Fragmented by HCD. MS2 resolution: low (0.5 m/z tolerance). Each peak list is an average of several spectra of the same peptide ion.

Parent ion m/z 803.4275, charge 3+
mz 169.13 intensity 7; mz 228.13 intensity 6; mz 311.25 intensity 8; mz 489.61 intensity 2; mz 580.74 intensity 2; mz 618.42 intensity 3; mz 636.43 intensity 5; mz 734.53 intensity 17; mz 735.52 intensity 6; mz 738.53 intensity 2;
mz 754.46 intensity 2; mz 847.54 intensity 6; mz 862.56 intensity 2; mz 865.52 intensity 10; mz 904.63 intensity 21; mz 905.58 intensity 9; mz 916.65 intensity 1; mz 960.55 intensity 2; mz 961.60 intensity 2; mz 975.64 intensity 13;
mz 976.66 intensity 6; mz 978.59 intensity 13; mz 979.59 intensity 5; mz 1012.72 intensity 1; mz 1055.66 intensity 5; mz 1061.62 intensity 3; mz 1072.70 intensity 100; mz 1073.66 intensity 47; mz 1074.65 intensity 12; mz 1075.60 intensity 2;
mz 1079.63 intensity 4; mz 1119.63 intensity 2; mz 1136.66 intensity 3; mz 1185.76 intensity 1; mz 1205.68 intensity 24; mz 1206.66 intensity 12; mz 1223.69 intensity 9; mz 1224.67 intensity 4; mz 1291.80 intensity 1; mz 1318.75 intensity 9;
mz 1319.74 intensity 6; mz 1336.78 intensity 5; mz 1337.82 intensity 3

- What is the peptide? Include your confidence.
  #1 SLDLGHNQLTGSIPAGLVQGQFR	confident, 99%

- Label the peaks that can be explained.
  1072.70 (y10+), 1073.66 (y10+ iso1), 1205.68 (b12-H2O+), 904.63 (y8+), 734.53 (y6+), 975.64 (y9+), 978.59 (b9+), 1206.66 (b12-H2O+ iso1), 865.52 (b8+), 1318.75 (b13-H2O+), 1223.69 (b12+), 905.58 (y8+ iso1), 976.66 (y9+ iso1), 735.52 (y6+ iso1), 1336.78 (b13+), 1055.66 (y10-NH3+), 979.59 (b9+ iso1), 1224.67 (b12+ iso1), 1079.63 (b10+), 1136.66 (b11+), 618.42 (y5-NH3+), 1337.82 (b13+ iso1), 1061.62 (b10-H2O+), 960.55 (b9-H2O+), 1185.76 (y11+)

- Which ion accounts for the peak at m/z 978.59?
  You are looking at b9+ at m/z 978.59, which corresponds to the first 9 residues (SLDLGHNQL), charge 1+.

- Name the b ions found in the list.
  b8, b9, b10, b11, b12 and b13.

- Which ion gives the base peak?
  You are looking at y10+ at m/z 1072.70, which corresponds to the last 10 residues (PAGLVQGQFR), charge 1+.

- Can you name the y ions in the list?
  y6, y8, y9, y10 and y11.